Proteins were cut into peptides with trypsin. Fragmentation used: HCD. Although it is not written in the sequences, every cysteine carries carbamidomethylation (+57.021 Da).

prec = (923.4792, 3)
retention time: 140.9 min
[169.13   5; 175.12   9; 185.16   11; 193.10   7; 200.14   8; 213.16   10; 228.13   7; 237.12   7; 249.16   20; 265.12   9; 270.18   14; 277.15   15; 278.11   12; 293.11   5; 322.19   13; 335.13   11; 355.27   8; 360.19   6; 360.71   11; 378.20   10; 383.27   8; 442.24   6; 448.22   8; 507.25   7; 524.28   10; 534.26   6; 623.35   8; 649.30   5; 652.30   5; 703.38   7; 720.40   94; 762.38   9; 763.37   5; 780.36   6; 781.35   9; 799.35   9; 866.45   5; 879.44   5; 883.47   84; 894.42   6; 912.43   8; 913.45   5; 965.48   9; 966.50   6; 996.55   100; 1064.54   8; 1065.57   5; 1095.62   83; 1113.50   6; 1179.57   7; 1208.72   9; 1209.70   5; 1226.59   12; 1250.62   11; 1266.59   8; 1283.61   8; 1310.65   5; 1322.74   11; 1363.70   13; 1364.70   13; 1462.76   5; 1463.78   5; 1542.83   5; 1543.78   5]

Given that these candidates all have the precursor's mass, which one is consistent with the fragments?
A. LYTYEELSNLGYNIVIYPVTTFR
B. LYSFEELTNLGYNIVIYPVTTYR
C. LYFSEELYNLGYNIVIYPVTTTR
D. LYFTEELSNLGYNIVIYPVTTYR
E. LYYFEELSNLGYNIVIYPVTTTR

(A)
Totals of matched b and y ions: 19 for A, 2 for B, 3 for C, 2 for D and 3 for E.

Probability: 99%
Interpreted peaks: y(1) (175.12); internal IV-CO (185.16); internal NL-CO (200.14); internal IV (213.16); internal NL (228.13); internal YT-CO (237.12); a(2) (249.16); internal YT (265.12); b(2) (277.15); internal YN (278.11); internal YE (293.11); y(2) (322.19); internal GYN (335.13); b(3)-H2O (360.19); y(6)²⁺ (360.71); b(3) (378.20); y(7)²⁺ (442.24); internal NLGY (448.22); y(4)-NH3 (507.25); y(4) (524.28); y(5) (623.35); b(5)-H2O (652.30); y(6)-NH3 (703.38); y(6) (720.40); b(6)-H2O (781.35); b(6) (799.35); y(7)-NH3 (866.45); y(7) (883.47); b(7)-H2O (894.42); b(7) (912.43); y(8) (996.55); y(9) (1095.62); b(9) (1113.50); b(10) (1226.59); b(11)-NH3 (1266.59); b(11) (1283.61); y(11) (1322.74); y(13) (1542.83)